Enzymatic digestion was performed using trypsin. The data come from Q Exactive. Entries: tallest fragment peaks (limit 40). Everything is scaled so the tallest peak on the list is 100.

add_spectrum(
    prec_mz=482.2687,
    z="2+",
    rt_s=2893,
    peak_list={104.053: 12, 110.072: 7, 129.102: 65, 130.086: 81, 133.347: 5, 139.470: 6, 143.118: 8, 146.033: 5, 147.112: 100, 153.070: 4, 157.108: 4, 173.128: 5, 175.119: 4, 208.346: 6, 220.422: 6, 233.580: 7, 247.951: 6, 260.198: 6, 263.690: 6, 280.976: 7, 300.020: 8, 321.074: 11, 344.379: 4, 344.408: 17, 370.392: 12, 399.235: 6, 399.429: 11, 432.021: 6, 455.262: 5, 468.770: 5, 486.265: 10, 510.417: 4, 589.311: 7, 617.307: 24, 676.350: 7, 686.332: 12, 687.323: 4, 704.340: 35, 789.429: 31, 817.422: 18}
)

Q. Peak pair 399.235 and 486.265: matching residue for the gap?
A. The spacing comes out at 87.030. That corresponds to serine (S), residue mass 87.032.

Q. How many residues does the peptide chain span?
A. Its length is 8 residues.

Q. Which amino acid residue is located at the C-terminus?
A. Lysine [K].

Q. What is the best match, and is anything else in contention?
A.
1) REISMSIK | almost certain, 99%

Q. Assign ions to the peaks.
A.
imm. M: 104.05
y1-H2O: 129.10
y1-NH3: 130.09
y1: 147.11
y2: 260.20
b3: 399.24
b4: 486.27
a5: 589.31
b5: 617.31
b6-H2O: 686.33
b6: 704.34
a7: 789.43
b7: 817.42